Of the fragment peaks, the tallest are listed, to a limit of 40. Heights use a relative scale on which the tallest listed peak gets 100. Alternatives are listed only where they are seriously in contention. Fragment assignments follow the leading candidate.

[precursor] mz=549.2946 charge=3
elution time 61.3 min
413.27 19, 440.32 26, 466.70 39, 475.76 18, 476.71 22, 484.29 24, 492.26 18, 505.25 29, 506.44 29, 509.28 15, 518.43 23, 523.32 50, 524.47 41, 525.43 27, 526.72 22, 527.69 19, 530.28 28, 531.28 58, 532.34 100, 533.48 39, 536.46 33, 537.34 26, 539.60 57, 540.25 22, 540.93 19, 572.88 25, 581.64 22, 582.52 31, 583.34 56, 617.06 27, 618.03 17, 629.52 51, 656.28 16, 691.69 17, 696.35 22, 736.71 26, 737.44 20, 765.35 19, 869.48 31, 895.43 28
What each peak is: 413.27 y3 +MEK[Label:13C(6)], 484.29 y4 +A, 583.34 y5 +V, 696.35 y6 +L, 492.26 y9²⁺ +TDA, 440.32 b9²⁺, 475.76 b10²⁺ +A, 532.34 b11²⁺ +L
ID: GLGHQVATDALVAMEK[Label:13C(6)] [90%]
Elemental formula: C64[13C]6H118N20O23S; Theoretical neutral mass: 1644.8601 Da; Mass error: +1.2 ppm; Intensity explained: 23%; Cleavages seen: 6 of 15; Protein match: RNA-splicing ligase RtcB homolog (Rtcb, Q99LF4); Observed mass: 1644.862 Da; Order not shown by the fragments: G1-A7, T8-D9, M14-K16

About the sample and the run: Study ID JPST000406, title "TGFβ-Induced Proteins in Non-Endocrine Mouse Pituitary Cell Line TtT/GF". Sampled organism(s): Mus musculus. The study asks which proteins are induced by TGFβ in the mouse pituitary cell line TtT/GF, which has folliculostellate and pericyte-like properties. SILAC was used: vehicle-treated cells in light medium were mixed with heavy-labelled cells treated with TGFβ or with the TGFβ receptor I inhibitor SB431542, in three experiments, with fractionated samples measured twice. Sample details: strain: TtT/GF; material: cultured cells; silac mix: vehicle (light) and SB431542 TGFβ receptor I inhibitor (heavy); fraction: fraction 8. Peptides were produced with trypsin as the protease. Run on LTQ Orbitrap. MS2 resolution: low (0.5 m/z tolerance).